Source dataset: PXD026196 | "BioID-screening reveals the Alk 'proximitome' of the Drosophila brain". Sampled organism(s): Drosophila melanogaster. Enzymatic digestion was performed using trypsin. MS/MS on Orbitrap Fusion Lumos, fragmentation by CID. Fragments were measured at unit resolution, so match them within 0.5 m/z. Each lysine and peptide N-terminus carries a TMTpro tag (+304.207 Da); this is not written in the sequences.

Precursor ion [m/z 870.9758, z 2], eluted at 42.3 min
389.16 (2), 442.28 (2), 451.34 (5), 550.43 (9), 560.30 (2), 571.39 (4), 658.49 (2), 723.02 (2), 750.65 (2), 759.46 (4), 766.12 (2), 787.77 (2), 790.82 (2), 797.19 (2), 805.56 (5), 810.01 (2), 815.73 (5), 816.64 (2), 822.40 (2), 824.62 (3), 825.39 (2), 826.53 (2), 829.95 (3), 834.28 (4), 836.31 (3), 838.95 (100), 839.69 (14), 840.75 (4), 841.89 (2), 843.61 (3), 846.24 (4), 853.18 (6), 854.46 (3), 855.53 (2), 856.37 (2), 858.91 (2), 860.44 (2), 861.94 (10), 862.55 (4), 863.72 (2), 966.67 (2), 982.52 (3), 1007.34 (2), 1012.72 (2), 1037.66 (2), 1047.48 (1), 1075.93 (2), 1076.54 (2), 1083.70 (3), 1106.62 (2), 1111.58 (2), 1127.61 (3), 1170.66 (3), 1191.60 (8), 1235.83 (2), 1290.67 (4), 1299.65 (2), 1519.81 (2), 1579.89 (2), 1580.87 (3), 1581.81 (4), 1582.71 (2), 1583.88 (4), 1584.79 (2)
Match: HESTLGM[Oxidation]DVK [99%]
Modifications: oxidation on M7
Elemental formula: C62[13C]14H127N15[15N]4O24S
Monoisotopic mass: 1739.9373 Da
Precursor mass error: -0.2 ppm
Cleavages seen: 6 of 9
Ions assigned:
451.34 y1
550.43 y2
571.39 b2
759.46 b4
854.46 b5-H2O
855.53 b5-H2O+i
861.94 p-H2O²⁺
982.52 y6
1076.54 b7
1083.70 y7
1170.66 y8
1191.60 b8
1290.67 b9